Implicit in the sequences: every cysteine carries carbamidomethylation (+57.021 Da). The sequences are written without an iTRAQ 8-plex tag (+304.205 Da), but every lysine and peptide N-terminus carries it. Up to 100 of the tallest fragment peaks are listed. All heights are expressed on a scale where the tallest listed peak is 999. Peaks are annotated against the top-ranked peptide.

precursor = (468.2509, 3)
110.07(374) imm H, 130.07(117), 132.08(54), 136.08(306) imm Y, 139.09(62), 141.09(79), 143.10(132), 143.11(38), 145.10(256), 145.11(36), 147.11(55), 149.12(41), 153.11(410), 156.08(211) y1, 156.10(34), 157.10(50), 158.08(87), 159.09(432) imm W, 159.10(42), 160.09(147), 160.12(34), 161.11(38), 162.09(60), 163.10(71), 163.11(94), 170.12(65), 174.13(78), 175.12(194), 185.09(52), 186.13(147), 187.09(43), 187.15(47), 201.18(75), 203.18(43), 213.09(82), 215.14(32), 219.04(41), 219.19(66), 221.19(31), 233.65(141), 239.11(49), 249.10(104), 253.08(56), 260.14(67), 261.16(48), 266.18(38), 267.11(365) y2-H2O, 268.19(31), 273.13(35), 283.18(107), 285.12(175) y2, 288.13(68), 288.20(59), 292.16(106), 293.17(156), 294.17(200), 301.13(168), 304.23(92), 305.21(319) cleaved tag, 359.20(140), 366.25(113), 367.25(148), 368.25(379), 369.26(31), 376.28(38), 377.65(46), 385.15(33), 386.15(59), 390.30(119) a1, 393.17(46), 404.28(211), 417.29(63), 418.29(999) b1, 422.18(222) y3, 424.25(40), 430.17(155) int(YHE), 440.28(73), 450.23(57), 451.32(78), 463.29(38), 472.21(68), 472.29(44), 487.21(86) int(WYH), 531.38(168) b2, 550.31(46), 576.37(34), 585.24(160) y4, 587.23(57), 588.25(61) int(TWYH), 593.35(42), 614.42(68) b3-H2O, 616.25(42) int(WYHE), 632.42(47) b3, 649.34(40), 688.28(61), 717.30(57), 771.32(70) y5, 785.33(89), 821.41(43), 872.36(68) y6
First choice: IITWYHEH
Chance of being right: 0.99
Mods: only the fixed ones
Chemical formula: C60[13C]7H95N16[15N]O16
Bond coverage: 7 of 7
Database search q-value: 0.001
From protein: Moesin/ezrin/radixin homolog 1 (C7M84_016573, A0A3R7PAT7)
Taxon: Penaeus vannamei
Precursor neutral mass: 1401.731 Da
Stretches of unproven order: none

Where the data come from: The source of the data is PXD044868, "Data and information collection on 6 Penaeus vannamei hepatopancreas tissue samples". Origin (species): Penaeus vannamei. The sample: material: hepatopancreas; treatment: white spot syndrome virus infection; time: 12 h post infection. Digestion protease: trypsin. Instrument: Q Exactive HF.